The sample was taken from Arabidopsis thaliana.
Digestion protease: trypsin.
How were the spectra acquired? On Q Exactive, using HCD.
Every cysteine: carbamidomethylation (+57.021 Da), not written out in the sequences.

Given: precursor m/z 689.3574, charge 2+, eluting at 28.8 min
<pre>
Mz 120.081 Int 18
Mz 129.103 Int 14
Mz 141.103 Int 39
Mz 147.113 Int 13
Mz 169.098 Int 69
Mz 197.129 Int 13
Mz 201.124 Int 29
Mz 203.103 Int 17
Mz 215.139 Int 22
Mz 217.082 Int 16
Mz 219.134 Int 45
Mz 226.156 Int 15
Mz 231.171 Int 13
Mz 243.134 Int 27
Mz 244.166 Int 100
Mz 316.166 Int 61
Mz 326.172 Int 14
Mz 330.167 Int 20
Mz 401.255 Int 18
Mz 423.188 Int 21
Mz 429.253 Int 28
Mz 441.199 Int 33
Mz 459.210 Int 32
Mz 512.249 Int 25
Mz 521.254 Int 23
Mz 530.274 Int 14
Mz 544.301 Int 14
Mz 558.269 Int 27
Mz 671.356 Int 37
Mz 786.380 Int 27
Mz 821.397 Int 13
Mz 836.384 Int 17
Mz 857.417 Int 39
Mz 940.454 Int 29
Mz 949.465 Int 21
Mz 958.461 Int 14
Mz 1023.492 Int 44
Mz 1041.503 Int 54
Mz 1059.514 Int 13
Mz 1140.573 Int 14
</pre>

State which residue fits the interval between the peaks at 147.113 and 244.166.
A residue mass of 97.053, that of proline (P), matches the observed gap of 97.053.

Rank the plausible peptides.
1. PAFLIENYADPK, 0.99

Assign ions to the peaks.
imm. F = 120.081 | y1-H2O = 129.103 | a2 = 141.103 | y1 = 147.113 | b2 = 169.098 | y2-H2O = 226.156 | y2 = 244.166 | b3 = 316.166 | a4 = 401.255 | b4 = 429.253 | y7 = 836.384 | y8 = 949.465

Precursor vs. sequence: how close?
The m/z should be 689.3561 in theory, so the error is +1.9 ppm.

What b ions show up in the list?
b2, b3 and b4.

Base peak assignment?
Peak at m/z 244.166, assigned y2: the last 2 residues (PK), charge 1+.